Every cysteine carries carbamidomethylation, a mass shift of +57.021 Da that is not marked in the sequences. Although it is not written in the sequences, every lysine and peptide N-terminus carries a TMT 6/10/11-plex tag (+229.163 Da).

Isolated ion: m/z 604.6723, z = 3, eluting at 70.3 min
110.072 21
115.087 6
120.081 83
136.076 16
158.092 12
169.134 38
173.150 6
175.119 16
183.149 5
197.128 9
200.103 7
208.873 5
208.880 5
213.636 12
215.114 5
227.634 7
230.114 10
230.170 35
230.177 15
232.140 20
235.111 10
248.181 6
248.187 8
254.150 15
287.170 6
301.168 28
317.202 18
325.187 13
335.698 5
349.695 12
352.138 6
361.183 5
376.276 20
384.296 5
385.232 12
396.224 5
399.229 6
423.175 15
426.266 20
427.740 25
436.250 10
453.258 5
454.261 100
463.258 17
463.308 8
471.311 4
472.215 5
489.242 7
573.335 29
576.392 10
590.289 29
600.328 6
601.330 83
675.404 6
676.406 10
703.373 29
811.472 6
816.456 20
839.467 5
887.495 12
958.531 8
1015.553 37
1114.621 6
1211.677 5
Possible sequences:
1. SHFPVGAALLTQEGR [high]
Modified residues: only the fixed ones; Molecular formula: C78[13C]4H131N22[15N]O23; Theoretical neutral mass: 1810.9893 Da; Mass error: +3.2 ppm; Backbone bonds with an ion: 14 of 14; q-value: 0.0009; Protein match: Cytidine deaminase (CDA, P32320); Location: 34-48; Taxon: Homo sapiens; Measured neutral mass: 1810.995 Da; Termini: one end was not made by the enzyme; Order taken from the database: none
Assigned peaks:
b2: 454.261
immonium F: 120.081
b3: 601.330
PV-CO internal: 169.134
y10: 1015.553
cleaved tag: 230.170
a3: 573.335
y6: 703.373
y5: 590.289
b3 2+: 301.168
b6 2+: 427.740
immonium H: 110.072
y7: 816.456
a2: 426.266
y2: 232.140
b1: 317.202
b7 2+: 463.258
y1: 175.119
PVG internal: 254.150
PVGA internal: 325.187
y1-NH3: 158.092
y8: 887.495
b4 2+: 349.695
TQ internal: 230.114
b2-H2O: 436.250
PV internal: 197.128
y9: 958.531
y4: 489.242
b2 2+: 227.634
GAA internal: 200.103
y11: 1114.621
b5 2+: 399.229
y4-NH3: 472.215
PVGAA internal: 396.224
y3: 361.183
y2-NH3: 215.114
y12: 1211.677

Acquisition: The analysed material came from Homo sapiens. For digestion, trypsin was used. The instrument was Q Exactive HF, and the fragmentation method was HCD.